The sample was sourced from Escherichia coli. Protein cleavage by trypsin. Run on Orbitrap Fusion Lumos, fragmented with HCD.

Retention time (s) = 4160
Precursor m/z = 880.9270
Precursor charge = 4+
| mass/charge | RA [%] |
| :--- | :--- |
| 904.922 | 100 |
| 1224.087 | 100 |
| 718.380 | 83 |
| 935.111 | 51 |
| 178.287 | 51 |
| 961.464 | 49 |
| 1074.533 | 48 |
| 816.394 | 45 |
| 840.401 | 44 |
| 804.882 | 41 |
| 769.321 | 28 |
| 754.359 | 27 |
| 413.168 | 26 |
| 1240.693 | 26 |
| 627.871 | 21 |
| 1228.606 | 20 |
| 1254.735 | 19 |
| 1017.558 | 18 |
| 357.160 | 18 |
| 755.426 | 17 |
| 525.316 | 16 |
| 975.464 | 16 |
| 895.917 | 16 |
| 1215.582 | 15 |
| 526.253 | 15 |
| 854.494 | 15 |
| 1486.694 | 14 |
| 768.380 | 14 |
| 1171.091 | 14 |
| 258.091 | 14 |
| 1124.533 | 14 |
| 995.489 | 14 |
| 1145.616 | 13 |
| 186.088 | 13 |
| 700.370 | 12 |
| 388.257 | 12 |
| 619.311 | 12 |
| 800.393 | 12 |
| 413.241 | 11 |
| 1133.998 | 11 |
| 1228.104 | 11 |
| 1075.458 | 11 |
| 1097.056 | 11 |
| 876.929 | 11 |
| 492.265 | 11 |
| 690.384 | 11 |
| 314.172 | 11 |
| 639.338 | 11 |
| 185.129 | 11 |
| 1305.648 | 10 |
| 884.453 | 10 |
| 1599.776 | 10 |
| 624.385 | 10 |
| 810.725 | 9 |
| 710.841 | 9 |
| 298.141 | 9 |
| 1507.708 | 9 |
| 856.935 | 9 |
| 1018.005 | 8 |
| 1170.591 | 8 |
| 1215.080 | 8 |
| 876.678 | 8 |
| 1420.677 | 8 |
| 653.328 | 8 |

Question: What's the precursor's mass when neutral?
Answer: Mass (neutral) 3519.679 Da, computed as (m/z − 1.00728) × 4.

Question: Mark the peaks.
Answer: 185.129 -> b2, 258.091 -> internal PC(+57.02), 298.141 -> internal PAE, 314.172 -> b3, 357.160 -> internal PC(+57.02)V, 388.257 -> y4, 413.168 -> internal PAED, 413.241 -> b4, 525.316 -> y5, 526.253 -> internal PAEDL, 624.385 -> y6, 639.338 -> internal PAEDLI, 653.328 -> y12++, 690.384 -> a7, 700.370 -> b7-H2O, 710.841 -> y13++, 718.380 -> b7, 754.359 -> y14++, 755.426 -> y7, 804.882 -> y15++, 816.394 -> y23+++, 840.401 -> y16++, 854.494 -> y8, 876.678 -> parent-NH3++++, 876.929 -> parent-NH3++++ M+1, 895.917 -> y17-H2O++, 904.922 -> y17++, 935.111 -> y26+++, 961.464 -> y18++, 975.464 -> b9, 1017.558 -> y9, 1018.005 -> y19++, 1074.533 -> b10, 1145.616 -> y11, 1215.080 -> y23-H2O++, 1215.582 -> y23-NH3++, 1224.087 -> y23++, 1305.648 -> y12, 1420.677 -> y13, 1486.694 -> b14, 1507.708 -> y14, 1599.776 -> b15

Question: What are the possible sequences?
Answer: LAEVTGFPC(+57.02)VPAEDLIEATSDC(+57.02)GAYVMVHGALK - confident

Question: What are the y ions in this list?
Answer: y4, y5, y6, y7, y8, y9, y11, y12, y13, y14, y15, y16, y17, y18, y19, y23 and y26.

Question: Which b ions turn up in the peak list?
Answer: b2, b3, b4, b7, b9, b10, b14 and b15.

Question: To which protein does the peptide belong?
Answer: Aspartate ammonia-lyase (aspA, Q8XDS0), residues 253 to 285.